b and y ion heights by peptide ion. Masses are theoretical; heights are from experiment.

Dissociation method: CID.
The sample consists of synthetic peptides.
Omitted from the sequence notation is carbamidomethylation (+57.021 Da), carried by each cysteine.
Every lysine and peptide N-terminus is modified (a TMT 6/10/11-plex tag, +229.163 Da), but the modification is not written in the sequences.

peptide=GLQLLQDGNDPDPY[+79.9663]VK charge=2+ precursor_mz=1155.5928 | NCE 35
peak 815.427 100 y4
peak 1283.679 61 b10
peak 1495.759 57 b12
peak 1027.506 44 y6
peak 997.588 32 b7
peak 1313.598 15 y9
peak 376.276 8 y1
peak 754.502 5 b5
peak 882.561 5 b6
peak 528.334 4 b3
peak 641.418 4 b4
peak 1934.910 4 b15
peak 718.374 3 y3
peak 930.453 3 y5
peak 475.344 2 y2
peak 1054.609 2 b8
peak 1168.652 2 b9
peak 1428.625 2 y10
peak 400.276 1 b2
peak 1142.533 1 y7
peak 1380.732 1 b11
peak 1669.767 1 y12
peak 1835.841 1 b14

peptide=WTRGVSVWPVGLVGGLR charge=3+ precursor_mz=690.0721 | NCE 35
peak 867.541 100 y9
peak 601.338 71 b8 2+
peak 947.549 66 b16 2+
peak 671.420 50 y7
peak 727.909 34 b11 2+
peak 784.451 34 b12 2+
peak 770.488 29 y8
peak 649.864 27 b9 2+
peak 508.298 24 b7 2+
peak 891.007 21 b15 2+
peak 1015.589 20 b7
peak 1201.668 16 b8
peak 458.764 15 b6 2+
peak 501.314 12 y5
peak 699.398 12 b10 2+
peak 1053.620 12 y10
peak 862.496 9 b14 2+
peak 402.246 8 y4
peak 669.898 8 y13 2+
peak 826.983 8 y16 2+
peak 434.274 7 y9 2+
peak 614.398 7 y6
peak 833.985 7 b13 2+
peak 673.398 6 b3
peak 527.314 5 y10 2+
peak 916.520 5 b6
peak 337.203 4 b3 2+
peak 576.848 4 y11 2+
peak 416.250 3 b1
peak 1152.689 3 y11
peak 365.714 2 b4 2+
peak 415.248 2 b5 2+
peak 517.297 2 b2
peak 620.364 2 y12 2+
peak 776.460 2 y15 2+
peak 829.488 2 b5
peak 1239.721 2 y12
peak 1395.811 2 y14
peak 345.224 1 y3

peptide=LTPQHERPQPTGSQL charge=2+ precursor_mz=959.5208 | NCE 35
peak 1474.740 100 y13
peak 893.974 87 b14 2+
peak 444.302 56 b2
peak 983.527 46 y9
peak 935.515 40 b6
peak 602.314 38 y6
peak 1575.787 34 y14
peak 343.254 31 b1
peak 827.426 30 y8
peak 1249.628 29 y11
peak 1091.616 28 b7
peak 788.397 24 y14 2+
peak 1112.569 22 y10
peak 806.472 21 b5
peak 1316.727 21 b9
peak 669.413 16 b4
peak 737.873 16 y13 2+
peak 829.944 12 b13 2+
peak 658.867 11 b9 2+
peak 757.917 10 b11 2+
peak 786.428 6 b12 2+
peak 546.312 4 b7 2+
peak 707.394 4 b10 2+
peak 625.318 3 y11 2+
peak 730.373 3 y7
peak 1377.687 3 y12
peak 541.355 2 b3
peak 556.788 2 y10 2+
peak 594.838 2 b8 2+
peak 404.214 1 y4
peak 689.347 1 y12 2+
peak 1188.669 1 b8
peak 1514.828 1 b11